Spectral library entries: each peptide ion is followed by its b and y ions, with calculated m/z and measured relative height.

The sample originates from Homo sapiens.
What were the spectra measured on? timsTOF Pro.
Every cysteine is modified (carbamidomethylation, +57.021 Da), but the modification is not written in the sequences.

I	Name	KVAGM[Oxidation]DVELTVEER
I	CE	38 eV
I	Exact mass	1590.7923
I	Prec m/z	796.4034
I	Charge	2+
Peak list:
1) 228.17=17 [b2]
2) 299.21=59 [b3]
3) 304.16=75 [y2]
4) 356.23=51 [b4]
5) 433.20=19 [y3]
6) 503.26=32 [b5]
7) 532.27=24 [y4]
8) 618.29=56 [b6]
9) 633.32=100 [y5]
10) 717.36=13 [b7]
11) 746.40=62 [y6]
12) 846.40=24 [b8]
13) 875.45=67 [y7]
14) 959.49=35 [b9]
15) 974.52=69 [y8]
16) 1060.53=24 [b10]
17) 1089.54=48 [y9]
18) 1159.60=28 [b11]
19) 1236.58=31 [y10]
20) 1288.65=36 [b12]
21) 1293.60=16 [y11]
22) 1364.64=7 [y12]
23) 1417.69=24 [b13]
24) 1463.70=12 [y13]

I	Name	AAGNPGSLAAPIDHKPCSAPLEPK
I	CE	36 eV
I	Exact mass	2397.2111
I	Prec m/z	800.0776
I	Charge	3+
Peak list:
1) 200.10=29 [b3]
2) 244.17=73 [y2]
3) 314.15=63 [b4]
4) 373.21=46 [y3]
5) 411.20=71 [b5]
6) 451.23=19 [y8²⁺]
7) 468.22=46 [b6]
8) 486.29=19 [y4]
9) 499.75=49 [y9²⁺]
10) 555.25=32 [b7]
11) 563.80=30 [y10²⁺]
12) 583.34=28 [y5]
13) 632.33=58 [y11²⁺]
14) 654.38=40 [y6]
15) 668.34=28 [b8]
16) 689.84=50 [y12²⁺]
17) 700.87=41 [b15²⁺]
18) 739.37=32 [b9]
19) 741.41=17 [y7]
20) 794.91=77 [y14²⁺]
21) 810.41=40 [b10]
22) 829.41=51 [b17²⁺]
23) 830.43=87 [y15²⁺]
24) 865.95=58 [y16²⁺]
25) 872.93=32 [b18²⁺]
26) 901.44=28 [y8]
27) 907.46=34 [b11]
28) 922.49=49 [y17²⁺]
29) 966.01=45 [y18²⁺]
30) 994.52=62 [y19²⁺]
31) 998.50=62 [y9]
32) 1043.04=100 [y20²⁺]
33) 1078.03=41 [b22²⁺]
34) 1100.06=25 [y21²⁺]
35) 1126.56=42 [b23²⁺]
36) 1128.58=28 [y22²⁺]
37) 1135.57=24 [b13]
38) 1263.65=9 [y11]

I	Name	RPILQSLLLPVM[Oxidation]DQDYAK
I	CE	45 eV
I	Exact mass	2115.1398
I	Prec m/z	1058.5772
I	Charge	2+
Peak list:
1) 381.21=71 [y3]
2) 496.24=42 [y4]
3) 608.39=87 [b5]
4) 624.30=81 [y5]
5) 695.42=100 [b6]
6) 739.33=94 [y6]
7) 886.36=39 [y7]
8) 921.59=68 [b8]
9) 1034.67=84 [b9]
10) 1082.48=92 [y9]
11) 1195.57=39 [y10]
12) 1230.79=60 [b11]
13) 1508.77=39 [y13]

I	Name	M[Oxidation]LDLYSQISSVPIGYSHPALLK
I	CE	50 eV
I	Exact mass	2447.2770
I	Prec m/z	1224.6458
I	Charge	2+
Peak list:
1) 376.15=97 [b3]
2) 489.24=69 [b4]
3) 541.37=98 [y5]
4) 678.43=100 [y6]
5) 739.33=58 [b6]
6) 867.39=20 [b7]
7) 980.48=17 [b8]
8) 985.55=19 [y9]
9) 1195.68=46 [y11]

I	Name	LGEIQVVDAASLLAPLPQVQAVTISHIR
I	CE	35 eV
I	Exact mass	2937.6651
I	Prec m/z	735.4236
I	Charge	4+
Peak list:
1) 288.20=36 [y2]
2) 300.16=46 [b3]
3) 413.24=72 [b4]
4) 413.25=52 [y7²⁺]
5) 425.26=32 [y3]
6) 512.29=48 [y4]
7) 541.30=17 [b5]
8) 562.33=75 [y10²⁺]
9) 625.38=28 [y5]
10) 626.36=21 [y11²⁺]
11) 640.37=27 [b6]
12) 674.89=100 [y12²⁺]
13) 726.43=71 [y6]
14) 731.43=54 [y13²⁺]
15) 739.43=48 [b7]
16) 779.96=39 [y14²⁺]
17) 815.48=51 [y15²⁺]
18) 825.49=42 [y7]
19) 854.46=31 [b8]
20) 872.02=23 [y16²⁺]
21) 896.53=25 [y8]
22) 925.50=25 [b9]
23) 928.56=17 [y17²⁺]
24) 996.54=23 [b10]
25) 1007.59=26 [y19²⁺]
26) 1024.59=24 [y9]
27) 1083.57=30 [b11]
28) 1100.63=15 [y21²⁺]
29) 1123.66=33 [y10]
30) 1196.65=33 [b12]
31) 1348.77=16 [y12]
32) 1461.85=31 [y13]

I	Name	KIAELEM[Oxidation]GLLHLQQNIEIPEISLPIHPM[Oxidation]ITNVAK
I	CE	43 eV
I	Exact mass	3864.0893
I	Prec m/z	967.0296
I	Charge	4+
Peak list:
1) 242.19=44 [b2]
2) 313.22=46 [b3]
3) 431.26=19 [y4]
4) 442.27=31 [b4]
5) 445.24=100 [y8²⁺]
6) 532.31=25 [y5]
7) 555.35=44 [b5]
8) 618.84=48 [y11²⁺]
9) 626.34=37 [b11²⁺]
10) 675.38=34 [y12²⁺]
11) 682.88=43 [b12²⁺]
12) 684.39=44 [b6]
13) 718.90=60 [y13²⁺]
14) 746.91=66 [b13²⁺]
15) 810.94=40 [b14²⁺]
16) 867.96=46 [b15²⁺]
17) 888.45=16 [b8]
18) 888.49=96 [y16²⁺]
19) 889.48=44 [y8]
20) 924.51=54 [b16²⁺]
21) 989.03=49 [b17²⁺]
22) 1009.55=38 [y18²⁺]
23) 1045.57=29 [b18²⁺]
24) 1066.10=46 [y19²⁺]
25) 1114.62=19 [b10]
26) 1123.12=16 [y20²⁺]
27) 1236.68=60 [y11]
28) 1251.18=31 [y22²⁺]
29) 1251.68=49 [b11]
30) 1258.68=8 [b22²⁺]

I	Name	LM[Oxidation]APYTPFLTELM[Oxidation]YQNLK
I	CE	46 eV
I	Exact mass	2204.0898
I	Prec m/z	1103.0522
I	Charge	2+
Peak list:
1) 261.13=42 [b2]
2) 332.16=47 [b3]
3) 374.24=45 [y3]
4) 502.30=30 [y4]
5) 592.28=40 [b5]
6) 665.36=39 [y5]
7) 693.33=100 [b6]
8) 812.40=15 [y6]
9) 925.48=8 [y7]
10) 937.45=33 [b8]
11) 1050.53=30 [b9]
12) 1054.52=28 [y8]
13) 1151.58=25 [b10]
14) 1155.57=25 [y9]
15) 1268.66=14 [y10]
16) 1280.62=34 [b11]
17) 1512.78=14 [y12]
18) 1613.82=25 [y13]

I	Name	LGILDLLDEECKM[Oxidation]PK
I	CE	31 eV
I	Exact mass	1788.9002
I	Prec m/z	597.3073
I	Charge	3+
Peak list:
1) 244.17=21 [y2]
2) 284.20=42 [b3]
3) 391.20=30 [y3]
4) 404.69=52 [y6²⁺]
5) 469.21=19 [y7²⁺]
6) 512.31=40 [b5]
7) 519.30=14 [y4]
8) 526.72=14 [y8²⁺]
9) 583.27=74 [y9²⁺]
10) 625.39=28 [b6]
11) 639.81=19 [y10²⁺]
12) 679.33=32 [y5]
13) 697.32=100 [y11²⁺]
14) 700.36=20 [b12²⁺]
15) 753.86=52 [y12²⁺]
16) 808.37=26 [y6]
17) 810.40=56 [y13²⁺]
18) 822.40=17 [b14²⁺]
19) 838.92=56 [y14²⁺]
20) 937.41=13 [y7]
21) 1052.44=32 [y8]
22) 1165.52=26 [y9]
23) 1506.72=20 [y12]

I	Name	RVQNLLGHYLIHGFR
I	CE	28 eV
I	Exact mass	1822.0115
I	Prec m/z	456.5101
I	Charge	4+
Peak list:
1) 256.18=14 [b2]
2) 258.64=26 [y4²⁺]
3) 322.19=11 [y2]
4) 371.72=11 [y6²⁺]
5) 379.21=72 [y3]
6) 384.24=17 [b3]
7) 453.25=20 [y7²⁺]
8) 459.77=13 [b8²⁺]
9) 498.28=100 [b4]
10) 516.27=8 [y4]
11) 541.30=16 [b9²⁺]
12) 550.29=43 [y9²⁺]
13) 611.36=25 [b5]
14) 629.35=14 [y5]
15) 724.45=3 [b6]
16) 742.44=32 [y6]
17) 781.47=22 [b7]
18) 905.50=22 [y7]
19) 918.53=6 [b8]

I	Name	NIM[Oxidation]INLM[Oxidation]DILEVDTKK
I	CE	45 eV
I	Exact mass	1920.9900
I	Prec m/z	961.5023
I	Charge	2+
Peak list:
1) 228.13=78 [b2]
2) 375.17=100 [b3]
3) 488.25=64 [b4]
4) 491.28=72 [y4]
5) 602.30=32 [b5]
6) 719.39=42 [y6]
7) 832.48=46 [y7]
8) 945.56=49 [y8]
9) 977.44=64 [b8]
10) 1060.59=12 [y9]
11) 1332.65=35 [b11]

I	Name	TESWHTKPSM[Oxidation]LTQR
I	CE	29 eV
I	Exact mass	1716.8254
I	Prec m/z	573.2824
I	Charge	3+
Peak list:
1) 231.10=24 [b2]
2) 303.18=51 [y2]
3) 318.13=68 [b3]
4) 404.23=56 [y3]
5) 424.72=68 [y7²⁺]
6) 484.24=35 [b8²⁺]
7) 488.77=42 [y8²⁺]
8) 517.31=29 [y4]
9) 539.29=84 [y9²⁺]
10) 607.82=100 [y10²⁺]
11) 641.27=49 [b5]
12) 664.34=51 [y5]
13) 700.86=50 [y11²⁺]
14) 742.32=36 [b6]
15) 744.37=65 [y12²⁺]
16) 751.38=40 [y6]
17) 848.43=49 [y7]

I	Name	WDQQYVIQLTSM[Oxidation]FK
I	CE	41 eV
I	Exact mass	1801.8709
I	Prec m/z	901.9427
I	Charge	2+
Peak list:
1) 430.17=100 [b3]
2) 528.25=62 [y4]
3) 558.23=85 [b4]
4) 629.30=37 [y5]
5) 721.29=28 [b5]
6) 742.38=73 [y6]
7) 820.36=54 [b6]
8) 870.44=59 [y7]
9) 933.45=69 [b7]
10) 983.52=68 [y8]
11) 1061.51=65 [b8]
12) 1082.59=17 [y9]

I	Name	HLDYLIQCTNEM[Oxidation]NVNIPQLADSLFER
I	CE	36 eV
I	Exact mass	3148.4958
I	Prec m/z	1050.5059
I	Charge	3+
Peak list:
1) 226.12=34 [y3²⁺]
2) 304.16=32 [y2]
3) 451.23=41 [y3]
4) 588.31=57 [y10²⁺]
5) 642.32=30 [b5]
6) 651.35=24 [y5]
7) 701.87=31 [y12²⁺]
8) 755.41=46 [b6]
9) 766.37=24 [y6]
10) 824.86=42 [b13²⁺]
11) 837.41=15 [y7]
12) 874.39=54 [b14²⁺]
13) 883.47=19 [b7]
14) 931.41=54 [b15²⁺]
15) 950.49=42 [y8]
16) 987.96=53 [b16²⁺]
17) 1043.50=6 [b8]
18) 1078.55=100 [y9]
19) 1144.55=28 [b9]
20) 1175.61=62 [y10]
21) 1198.05=33 [y20²⁺]
22) 1293.60=28 [b22²⁺]
23) 1402.73=16 [y12]